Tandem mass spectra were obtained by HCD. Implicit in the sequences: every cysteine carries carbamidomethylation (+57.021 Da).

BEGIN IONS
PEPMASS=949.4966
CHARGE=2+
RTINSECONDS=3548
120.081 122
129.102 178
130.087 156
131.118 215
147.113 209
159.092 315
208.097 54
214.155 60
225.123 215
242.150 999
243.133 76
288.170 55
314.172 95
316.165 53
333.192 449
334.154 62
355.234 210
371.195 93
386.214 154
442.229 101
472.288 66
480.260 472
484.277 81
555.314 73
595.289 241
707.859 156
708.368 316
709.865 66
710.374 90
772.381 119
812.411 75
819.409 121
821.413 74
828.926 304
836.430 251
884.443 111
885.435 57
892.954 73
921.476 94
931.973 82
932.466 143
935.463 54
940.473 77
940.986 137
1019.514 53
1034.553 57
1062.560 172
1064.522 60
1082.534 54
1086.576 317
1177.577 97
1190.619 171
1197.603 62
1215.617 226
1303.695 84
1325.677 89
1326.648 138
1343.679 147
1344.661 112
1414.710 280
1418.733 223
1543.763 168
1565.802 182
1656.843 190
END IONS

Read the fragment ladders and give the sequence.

Converting the precursor at m/z 949.4966 (2+) to neutral mass gives 1896.979 Da.

y-ion series, C-terminus onward, starting at 19.018 (water plus a proton):
y1 147.113: +128.095 = K
y2 333.192: +186.079 = W
y3 480.260: +147.068 = F
y4 595.289: +115.029 = D
y5 708.368: +113.079 = L/I
y6 836.430: +128.062 = Q
y8 1086.576: +250.146 = a mass that would fit H + L/I
y9 1215.617: +129.041 = E
y10 1343.679: +128.062 = Q
y11 1414.710: +71.031 = A
y12 1543.763: +129.053 = E
y13 1656.843: +113.080 = L/I
Step from the last y ion to MH+: 241.14 = a mass that would fit L/I + Q

In the b series, reading runs from the N-terminus and begins at a proton (1.007):
b2 242.150: +241.143 = a mass that would fit L/I + Q
b3 355.234: +113.084 = L/I
b4 484.277: +129.043 = E
b5 555.314: +71.037 = A
b7 812.411: +257.097 = a mass that would fit A + W, or C(+57.02) + P, or E + Q
b9 1062.560: +250.149 = a mass that would fit H + L/I
b10 1190.619: +128.059 = Q
b11 1303.695: +113.076 = L/I
b12 1418.733: +115.038 = D
b13 1565.802: +147.069 = F
Whole peptide (MH+, less water) minus the last b ion: 314.17 = a mass that would fit K + W

Reading, N- to C-terminus: (241.143 Da)LEAQE(250.149 Da)QLDFWK (unresolved stretches are given as masses). L stands for leucine or isoleucine, which have the same mass.

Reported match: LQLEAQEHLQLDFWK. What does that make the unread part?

LQ weighs 241.143, for the gap of 241.143.
HL weighs 250.143, for the gap of 250.149.
Its calculated mass is 1896.973 Da, and the precursor gives 1896.979.

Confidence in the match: firm
Explained peaks: 120.081 (Imm-F), 129.102 (y(1)-18), 130.087 (y(1)-17), 147.113 (y(1)), 159.092 (Imm-W), 214.155 (a(2)), 225.123 (b(2)-17), 242.150 (b(2)), 243.133 (LE internal), 314.172 (LEA internal), 316.165 (y(2)-17), 333.192 (y(2)), 334.154 (FW internal), 355.234 (b(3)), 371.195 (QLE internal), 442.229 (QLEA internal), 480.260 (y(3)), 484.277 (b(4)), 555.314 (b(5)), 595.289 (y(4)), 707.859 (y(11)^2+), 708.368 (y(5)), 709.865 (b(12)^2+), 772.381 (y(12)^2+), 812.411 (b(7)), 819.409 (y(6)-17), 828.926 (y(13)^2+), 836.430 (y(6)), 884.443 (y(14)-17^2+), 892.954 (y(14)^2+), 940.986 (p-17^2+), 1062.560 (b(9)), 1086.576 (y(8)), 1190.619 (b(10)), 1197.603 (y(9)-18), 1215.617 (y(9)), 1303.695 (b(11)), 1325.677 (y(10)-18), 1326.648 (y(10)-17), 1343.679 (y(10)), 1414.710 (y(11)), 1418.733 (b(12)), 1543.763 (y(12)), 1565.802 (b(13)), 1656.843 (y(13))